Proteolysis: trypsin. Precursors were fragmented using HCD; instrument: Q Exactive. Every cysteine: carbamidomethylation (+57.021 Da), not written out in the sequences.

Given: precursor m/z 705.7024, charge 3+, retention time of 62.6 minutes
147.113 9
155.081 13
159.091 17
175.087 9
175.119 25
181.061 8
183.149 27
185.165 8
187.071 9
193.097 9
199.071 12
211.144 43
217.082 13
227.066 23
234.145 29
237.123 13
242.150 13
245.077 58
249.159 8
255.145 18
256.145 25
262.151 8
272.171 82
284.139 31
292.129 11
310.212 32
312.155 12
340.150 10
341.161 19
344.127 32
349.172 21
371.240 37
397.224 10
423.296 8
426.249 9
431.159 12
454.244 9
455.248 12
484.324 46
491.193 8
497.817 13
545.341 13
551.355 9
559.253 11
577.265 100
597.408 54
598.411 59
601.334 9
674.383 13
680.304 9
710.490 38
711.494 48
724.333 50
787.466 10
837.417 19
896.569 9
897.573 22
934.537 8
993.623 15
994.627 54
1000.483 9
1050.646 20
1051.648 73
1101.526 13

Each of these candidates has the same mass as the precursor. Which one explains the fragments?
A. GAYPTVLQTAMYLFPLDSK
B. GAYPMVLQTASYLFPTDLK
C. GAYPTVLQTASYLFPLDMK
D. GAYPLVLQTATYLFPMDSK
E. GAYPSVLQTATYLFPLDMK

Answer: D (GAYPLVLQTATYLFPMDSK). b and y ion matches: 5 for A, 2 for B, 2 for C, 11 for D and 2 for E.

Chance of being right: 99%
Ions assigned:
147.113,y1
234.145,y2
349.172,y3
175.087,y3^2
577.265,y5
724.333,y6
837.417,y7
1000.483,y8
1101.526,y9
292.129,b3
601.334,b6
559.253,y5-H2O
Apparently also in the isolation window: EDIGPWLILVPR/2 at m/z 704.40, with y1 175.119, b2 245.077, y2 272.171, y3 371.240, y4 484.324, y5 597.408, y6 710.490, y7 896.569, y8 993.623, y9 1050.646